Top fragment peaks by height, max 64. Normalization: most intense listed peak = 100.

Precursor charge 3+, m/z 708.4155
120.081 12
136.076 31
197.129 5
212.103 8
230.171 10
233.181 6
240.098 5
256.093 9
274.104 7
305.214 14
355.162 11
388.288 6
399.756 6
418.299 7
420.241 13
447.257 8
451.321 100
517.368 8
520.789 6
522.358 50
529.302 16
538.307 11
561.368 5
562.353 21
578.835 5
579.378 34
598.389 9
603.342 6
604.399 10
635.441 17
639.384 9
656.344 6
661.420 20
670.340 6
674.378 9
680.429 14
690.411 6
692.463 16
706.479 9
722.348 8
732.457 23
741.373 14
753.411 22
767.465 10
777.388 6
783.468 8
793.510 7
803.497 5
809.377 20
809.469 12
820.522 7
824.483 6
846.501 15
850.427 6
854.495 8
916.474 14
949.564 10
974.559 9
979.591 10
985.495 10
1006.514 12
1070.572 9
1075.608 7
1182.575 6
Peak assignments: 451.321: y1 +K[+304.2071] | 579.378: y2 +Q | 692.463: y3 +L | 820.522: y4 +Q | 949.564: y5 +E | 562.353: b3 +[+304.2071]-GIS | 661.420: b4 +V | 732.457: b5 +A | 846.501: b6 +N | 974.559: b7 +Q | 1075.608: b8 +T | 561.368: y2-H2O | 803.497: y4-NH3 | 305.214: intact tag
Call: [+304.2071]-GISVANQTVEQLQK[+304.2071]
Probability: 0.99
Formula: C80[13C]14H161N21[15N]4O29
Share of listed intensity explained: 35%
Bond coverage: 11 of 13
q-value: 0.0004
Source protein: Peripheral plasma membrane protein CASK (Cask, O70589)
Position in protein: 541-554
Species: Mus musculus
Termini: one end was not made by the enzyme
Order taken from the database: G1-S3

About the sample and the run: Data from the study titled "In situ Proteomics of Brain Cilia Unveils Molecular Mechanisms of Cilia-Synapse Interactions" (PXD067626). This one is from Mus musculus. The proteins underwent trypsin digestion. Frag. method: HCD.